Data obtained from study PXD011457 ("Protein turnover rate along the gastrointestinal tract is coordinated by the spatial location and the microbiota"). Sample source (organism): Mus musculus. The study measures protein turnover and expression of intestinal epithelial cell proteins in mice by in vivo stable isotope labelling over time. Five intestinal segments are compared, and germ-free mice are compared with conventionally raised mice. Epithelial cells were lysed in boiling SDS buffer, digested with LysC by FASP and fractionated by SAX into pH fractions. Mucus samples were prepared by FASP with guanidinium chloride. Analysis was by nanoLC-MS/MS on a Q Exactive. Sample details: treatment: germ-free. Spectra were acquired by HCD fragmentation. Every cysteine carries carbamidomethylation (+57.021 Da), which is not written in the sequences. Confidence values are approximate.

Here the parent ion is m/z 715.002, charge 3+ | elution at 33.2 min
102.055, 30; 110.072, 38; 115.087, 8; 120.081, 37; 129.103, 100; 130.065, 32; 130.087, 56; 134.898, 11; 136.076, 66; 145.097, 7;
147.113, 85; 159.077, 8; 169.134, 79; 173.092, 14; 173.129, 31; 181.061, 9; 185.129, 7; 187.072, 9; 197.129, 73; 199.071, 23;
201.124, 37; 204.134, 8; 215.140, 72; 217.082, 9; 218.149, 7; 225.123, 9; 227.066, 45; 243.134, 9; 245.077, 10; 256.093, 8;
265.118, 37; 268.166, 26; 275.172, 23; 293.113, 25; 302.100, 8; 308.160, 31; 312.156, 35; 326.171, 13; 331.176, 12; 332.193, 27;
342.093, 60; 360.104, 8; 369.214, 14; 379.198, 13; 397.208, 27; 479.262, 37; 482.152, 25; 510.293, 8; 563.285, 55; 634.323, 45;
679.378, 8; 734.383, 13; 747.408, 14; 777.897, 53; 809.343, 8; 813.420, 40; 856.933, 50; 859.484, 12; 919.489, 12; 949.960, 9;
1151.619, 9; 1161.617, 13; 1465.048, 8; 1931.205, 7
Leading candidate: EDDASASTSQSSRAASIFGGAK
Confidence: 0.99
PTMs: none
Explained intensity: 44%
Backbone bonds with an ion: 13 of 21
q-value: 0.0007
Measured neutral mass: 2141.984 Da
Order not shown by the fragments: E1-D2, T8-Q10, S11-A15, S16-I17
Assignments:
102.055, 30 = a1; 110.072, 38 = ?; 115.087, 8 = ?; 120.081, 37 = imm F; 129.103, 100 = y1-H2O; 130.065, 32 = ?; 130.087, 56 = y1-NH3; 134.898, 11 = ?; 136.076, 66 = ?; 145.097, 7 = ?;
147.113, 85 = y1; 159.077, 8 = ?; 169.134, 79 = ?; 173.092, 14 = ?; 173.129, 31 = ?; 181.061, 9 = ?; 185.129, 7 = ?; 187.072, 9 = ?; 197.129, 73 = ?; 199.071, 23 = ?;
201.124, 37 = y2-NH3; 204.134, 8 = ?; 215.140, 72 = ?; 217.082, 9 = a2; 218.149, 7 = y2; 225.123, 9 = ?; 227.066, 45 = b2-H2O; 243.134, 9 = ?; 245.077, 10 = b2; 256.093, 8 = ?;
265.118, 37 = ?; 268.166, 26 = ?; 275.172, 23 = y3; 293.113, 25 = ?; 302.100, 8 = int(DDA); 308.160, 31 = ?; 312.156, 35 = ?; 326.171, 13 = ?; 331.176, 12 = ?; 332.193, 27 = y4;
342.093, 60 = b3-H2O; 360.104, 8 = b3; 369.214, 14 = ?; 379.198, 13 = ?; 397.208, 27 = ?; 479.262, 37 = y5; 482.152, 25 = ?; 510.293, 8 = ?; 563.285, 55 = ?; 634.323, 45 = ?;
679.378, 8 = y7; 734.383, 13 = y15²⁺; 747.408, 14 = ?; 777.897, 53 = y16²⁺; 809.343, 8 = ?; 813.420, 40 = y17²⁺; 856.933, 50 = y18²⁺; 859.484, 12 = ?; 919.489, 12 = ?; 949.960, 9 = y20²⁺;
1151.619, 9 = y12; 1161.617, 13 = ?; 1465.048, 8 = ?; 1931.205, 7 = ?